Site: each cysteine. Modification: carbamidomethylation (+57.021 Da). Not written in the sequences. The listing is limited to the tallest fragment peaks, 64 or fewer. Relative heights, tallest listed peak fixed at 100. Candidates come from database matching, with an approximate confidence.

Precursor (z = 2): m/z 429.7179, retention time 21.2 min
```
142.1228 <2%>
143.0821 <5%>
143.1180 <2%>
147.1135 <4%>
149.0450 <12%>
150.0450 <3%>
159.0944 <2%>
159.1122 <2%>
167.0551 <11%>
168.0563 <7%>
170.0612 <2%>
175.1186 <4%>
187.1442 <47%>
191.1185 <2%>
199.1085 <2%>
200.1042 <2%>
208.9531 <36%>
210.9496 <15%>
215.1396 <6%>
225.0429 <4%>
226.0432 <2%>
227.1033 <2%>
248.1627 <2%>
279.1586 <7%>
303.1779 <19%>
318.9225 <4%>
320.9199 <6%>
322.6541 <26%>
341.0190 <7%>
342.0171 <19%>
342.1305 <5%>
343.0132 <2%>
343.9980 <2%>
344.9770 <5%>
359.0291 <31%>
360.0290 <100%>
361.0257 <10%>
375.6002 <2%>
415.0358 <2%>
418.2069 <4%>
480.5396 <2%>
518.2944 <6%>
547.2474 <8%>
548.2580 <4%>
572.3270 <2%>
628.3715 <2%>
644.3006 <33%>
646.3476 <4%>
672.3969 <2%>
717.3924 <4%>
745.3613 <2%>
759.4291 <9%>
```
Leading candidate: TLPEDQR - almost certain
Chemical formula: C35H59N11O14; Precursor error: -3.5 ppm; Protein: Albumin (Alb, P07724); Location: 463-469; Protein's organism: Mus musculus; Neutral mass: 857.421 Da; Specificity: one end was not made by the enzyme
Fragment ions: y1 = 175.1186 | y2 = 303.1779 | y3 = 418.2069 | y4 = 547.2474 | y5 = 644.3006 | y5²⁺ = 322.6541 | b2 = 215.1396 | a2 = 187.1442 | internal PED = 342.1305

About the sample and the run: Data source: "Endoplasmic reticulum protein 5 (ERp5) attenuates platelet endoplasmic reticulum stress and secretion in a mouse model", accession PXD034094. The sample comes from Mus musculus. The study asks how loss of the intracellular protein disulphide isomerase ERp5 (Pdia6) affects platelet ER stress and secretion, using mice with a platelet-specific ERp5 knockout (Pf4Cre+/ERp5fl/fl) and wild-type controls. Platelet lysates and thrombin-activated releasates were profiled by label-free proteomics. Experimental condition: genotype: wild type; material: platelet releasate; treatment: thrombin 0.5 U/ml; time: 5 min; sex: male. Proteins were proteolysed with trypsin. Which instrument and fragmentation? Q Exactive HF and HCD.